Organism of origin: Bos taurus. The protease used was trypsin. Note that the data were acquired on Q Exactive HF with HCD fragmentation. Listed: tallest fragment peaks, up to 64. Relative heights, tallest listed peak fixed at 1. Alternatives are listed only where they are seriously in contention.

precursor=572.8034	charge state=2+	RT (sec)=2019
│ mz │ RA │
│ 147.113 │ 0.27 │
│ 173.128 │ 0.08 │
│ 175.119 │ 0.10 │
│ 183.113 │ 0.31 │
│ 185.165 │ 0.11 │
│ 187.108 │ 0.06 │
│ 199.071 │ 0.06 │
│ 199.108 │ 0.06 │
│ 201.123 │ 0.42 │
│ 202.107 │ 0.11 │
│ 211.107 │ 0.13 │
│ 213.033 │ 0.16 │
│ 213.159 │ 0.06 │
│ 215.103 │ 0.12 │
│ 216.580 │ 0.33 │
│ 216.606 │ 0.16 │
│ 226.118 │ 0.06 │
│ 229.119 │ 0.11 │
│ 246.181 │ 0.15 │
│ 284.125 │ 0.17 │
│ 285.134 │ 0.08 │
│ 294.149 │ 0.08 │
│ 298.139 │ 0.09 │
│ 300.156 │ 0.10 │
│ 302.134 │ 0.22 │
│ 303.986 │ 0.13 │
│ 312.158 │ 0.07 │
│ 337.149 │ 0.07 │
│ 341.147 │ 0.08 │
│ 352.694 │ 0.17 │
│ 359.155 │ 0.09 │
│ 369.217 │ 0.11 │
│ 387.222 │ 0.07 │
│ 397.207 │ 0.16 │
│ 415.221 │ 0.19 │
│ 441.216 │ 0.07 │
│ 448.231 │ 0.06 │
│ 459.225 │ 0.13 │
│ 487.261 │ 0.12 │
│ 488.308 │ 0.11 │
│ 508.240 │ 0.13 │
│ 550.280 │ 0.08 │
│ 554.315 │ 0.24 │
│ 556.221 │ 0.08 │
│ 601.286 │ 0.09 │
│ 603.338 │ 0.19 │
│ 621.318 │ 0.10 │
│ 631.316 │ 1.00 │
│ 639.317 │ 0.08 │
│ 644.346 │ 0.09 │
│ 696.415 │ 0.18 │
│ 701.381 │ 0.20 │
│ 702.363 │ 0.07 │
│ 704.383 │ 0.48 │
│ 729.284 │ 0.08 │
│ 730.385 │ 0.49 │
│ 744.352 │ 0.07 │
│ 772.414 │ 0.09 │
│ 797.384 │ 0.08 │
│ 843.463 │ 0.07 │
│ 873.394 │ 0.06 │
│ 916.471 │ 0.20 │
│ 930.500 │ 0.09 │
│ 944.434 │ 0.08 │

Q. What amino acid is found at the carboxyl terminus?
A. Arginine, symbol R.

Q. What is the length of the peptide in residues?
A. It has 12 residues.

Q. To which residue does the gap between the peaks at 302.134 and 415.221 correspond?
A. The peaks are 113.087 apart, matching leucine or isoleucine (L/I) with residue mass 113.084.

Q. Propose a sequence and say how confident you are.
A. VDSLVGSGPASR (0.99)

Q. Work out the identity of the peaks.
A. y1 (175.119), a2 (187.108), b2 (215.103), int. GPA (226.118), b3-H2O (284.125), b3 (302.134), a4 (387.222), b4-H2O (397.207), b4 (415.221), y5 (487.261), y7 (631.316), y8 (730.385), y9 (843.463), y10 (930.500)

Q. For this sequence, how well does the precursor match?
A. The calculated m/z is 572.8015, so the error is +3.4 ppm.

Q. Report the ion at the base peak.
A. The annotation at m/z 631.316 is y7, which stands for the last 7 residues (GSGPASR), charge 1+.

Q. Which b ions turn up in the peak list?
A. b2, b3 and b4.

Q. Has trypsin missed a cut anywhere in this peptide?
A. No missed sites.